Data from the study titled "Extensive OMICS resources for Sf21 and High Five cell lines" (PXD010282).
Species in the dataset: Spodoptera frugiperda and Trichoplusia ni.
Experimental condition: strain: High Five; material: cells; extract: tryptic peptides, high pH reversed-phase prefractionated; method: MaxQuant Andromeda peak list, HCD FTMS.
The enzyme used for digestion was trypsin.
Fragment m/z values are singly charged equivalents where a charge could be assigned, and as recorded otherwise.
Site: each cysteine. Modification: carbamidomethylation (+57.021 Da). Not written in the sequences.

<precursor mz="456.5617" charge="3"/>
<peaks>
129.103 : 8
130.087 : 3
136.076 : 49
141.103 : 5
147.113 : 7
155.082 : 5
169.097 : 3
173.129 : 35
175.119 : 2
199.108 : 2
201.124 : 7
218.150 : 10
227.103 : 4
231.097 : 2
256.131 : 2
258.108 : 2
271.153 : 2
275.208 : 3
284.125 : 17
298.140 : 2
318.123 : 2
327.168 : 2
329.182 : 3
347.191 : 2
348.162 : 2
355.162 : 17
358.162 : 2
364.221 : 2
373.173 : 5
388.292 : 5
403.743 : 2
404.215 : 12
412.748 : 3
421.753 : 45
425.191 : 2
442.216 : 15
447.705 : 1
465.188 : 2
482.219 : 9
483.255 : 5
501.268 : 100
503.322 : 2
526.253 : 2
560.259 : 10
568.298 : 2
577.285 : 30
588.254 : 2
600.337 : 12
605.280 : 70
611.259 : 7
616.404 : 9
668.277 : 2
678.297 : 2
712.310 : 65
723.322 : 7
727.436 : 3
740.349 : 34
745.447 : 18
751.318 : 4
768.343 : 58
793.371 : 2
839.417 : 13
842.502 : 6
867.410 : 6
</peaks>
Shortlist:
#1 NRGNYYVPGEAK	99%
Modified residues: none
Monoisotopic mass: 1366.6630 Da
Matched intensity: 64%
Cleavages seen: 9 of 11
Precursor neutral mass: 1366.663 Da
Stretches of unproven order: N1-R2, G3-N4
Peaks accounted for: 129.103 -> y1-18 | 130.087 -> y1-17 | 136.076 -> imm Y | 147.113 -> y1 | 155.082 -> internal PG | 201.124 -> y2-17 | 218.150 -> y2 | 258.108 -> internal GEA | 271.153 -> b2 | 284.125 -> internal PGE | 329.182 -> y3-18 | 347.191 -> y3 | 355.162 -> internal PGEA | 404.215 -> y4 | 425.191 -> b4-17 | 442.216 -> b4 | 483.255 -> y5-18 | 501.268 -> y5 | 577.285 -> a5 | 588.254 -> b5-17 | 600.337 -> y6 | 605.280 -> b5 | 740.349 -> a6 | 751.318 -> b6-17 | 768.343 -> b6 | 839.417 -> a7 | 867.410 -> b7